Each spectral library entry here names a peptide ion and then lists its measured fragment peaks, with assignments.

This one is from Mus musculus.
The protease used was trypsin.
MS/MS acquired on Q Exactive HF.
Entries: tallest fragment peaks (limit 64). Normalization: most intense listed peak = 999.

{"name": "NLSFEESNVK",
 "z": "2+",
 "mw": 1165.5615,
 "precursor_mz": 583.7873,
 "masses": [104.3781, 110.0714, 120.0815, 123.6265, 129.1023, 130.0862, 136.0758, 141.1025, 147.1124, 155.1173, 173.1280, 175.1189, 183.1121, 185.3334, 196.4910, 200.1233, 200.1392, 201.1241, 207.1124, 211.1077, 215.1392, 219.1858, 219.2119, 225.0977, 226.1190, 228.1346, 229.1163, 253.0930, 262.1403, 265.1198, 292.1630, 293.1128, 297.1559, 306.2290, 306.2619, 315.1647, 377.1666, 404.2274, 406.1603, 422.1536, 447.2567, 470.2478, 474.1829, 503.2940, 531.7679, 576.2983, 580.3270, 607.2200, 614.3231, 631.3524, 645.8386, 676.2601, 705.3469, 735.3166, 744.4348, 784.4058, 793.3390, 852.4128, 873.4784, 921.4290, 939.4415, 1013.4096, 1062.4929],
 "heights": [37, 146, 48, 30, 441, 142, 389, 62, 161, 132, 36, 36, 195, 30, 26, 19, 999, 45, 60, 84, 28, 180, 50, 44, 40, 322, 33, 104, 125, 148, 31, 115, 83, 36, 42, 62, 31, 60, 37, 66, 102, 50, 37, 93, 29, 96, 29, 125, 37, 122, 27, 33, 130, 39, 117, 43, 48, 202, 166, 43, 574, 39, 60],
 "annotation": ["", "", "immonium F", "", "y1-H2O", "y1-NH3", "", "", "y1", "", "internal LS-CO", "", "internal LS-H2O", "", "", "", "a2", "internal LS", "", "b2-NH3", "", "", "", "", "", "b2", "", "", "", "", "", "", "b3-H2O", "", "", "b3", "", "", "internal FEE", "", "y4", "", "", "", "", "y5", "", "", "", "", "", "", "y6", "", "", "", "", "y7", "", "y8-H2O", "y8", "", ""]}
Reliability: 0.99